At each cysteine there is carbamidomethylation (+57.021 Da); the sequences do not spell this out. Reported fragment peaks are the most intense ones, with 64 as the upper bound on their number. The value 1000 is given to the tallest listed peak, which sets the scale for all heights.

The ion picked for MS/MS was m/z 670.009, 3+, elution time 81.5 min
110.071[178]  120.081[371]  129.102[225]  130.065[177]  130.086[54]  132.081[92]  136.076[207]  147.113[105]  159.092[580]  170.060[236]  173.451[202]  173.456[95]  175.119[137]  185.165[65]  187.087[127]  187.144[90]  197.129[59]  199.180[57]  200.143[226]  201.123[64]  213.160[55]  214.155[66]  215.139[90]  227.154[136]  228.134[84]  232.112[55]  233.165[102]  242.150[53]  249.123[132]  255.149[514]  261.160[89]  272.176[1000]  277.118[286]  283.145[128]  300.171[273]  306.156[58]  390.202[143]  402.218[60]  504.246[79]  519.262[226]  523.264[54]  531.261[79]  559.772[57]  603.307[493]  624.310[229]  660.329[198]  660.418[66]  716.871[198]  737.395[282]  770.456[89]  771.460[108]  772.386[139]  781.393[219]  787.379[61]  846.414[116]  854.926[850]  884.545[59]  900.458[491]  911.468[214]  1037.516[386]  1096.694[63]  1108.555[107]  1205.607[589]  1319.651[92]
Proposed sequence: WLFELNPAHYITQGYR
Confidence: very high
Modifications: none
Formula: C96H134N24O24
Matched intensity: 72%
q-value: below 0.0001
From protein: Transport permease protein (tagG, A0AA86DYZ7)
Residues: 209-224
Taxon: Sulfurospirillum multivorans
Residues whose order the peaks leave open: Q13-Y15
Peak identities: 110.071 [immonium H], 120.081 [immonium F], 136.076 [immonium Y], 159.092 [immonium W], 175.119 [y(1)], 187.144 [IT-CO internal], 197.129 [IT-H2O internal], 215.139 [IT internal], 228.134 [LN internal], 233.165 [LF-CO internal], 249.123 [FE-CO internal], 261.160 [LF internal], 272.176 [a(2)], 277.118 [FE internal], 300.171 [b(2)], 306.156 [PAH internal], 390.202 [LFE internal], 504.246 [FELN internal], 519.262 [y(8)++], 523.264 [y(4)], 603.307 [y(10)++], 624.310 [y(5)], 660.329 [y(11)++], 716.871 [y(12)++], 737.395 [y(6)], 772.386 [y(13)-H2O++], 781.393 [y(13)++], 846.414 [y(14)-NH3++], 854.926 [y(14)++], 900.458 [b(7)], 911.468 [y(15)++], 1037.516 [y(8)], 1108.555 [b(9)], 1205.607 [y(10)], 1319.651 [y(11)]

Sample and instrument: Organisms in this study: Sulfurospirillum multivorans and Sulfurospirillum cavolei NBRC 109482. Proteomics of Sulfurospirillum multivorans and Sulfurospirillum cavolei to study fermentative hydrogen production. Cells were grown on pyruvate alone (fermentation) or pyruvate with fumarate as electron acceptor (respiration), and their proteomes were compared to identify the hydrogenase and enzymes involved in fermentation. Experimental condition: material: cells; extract: crude extract, short SDS gel cleanup. Proteolytic enzyme: trypsin. Precursors were fragmented using HCD; instrument: Orbitrap Fusion.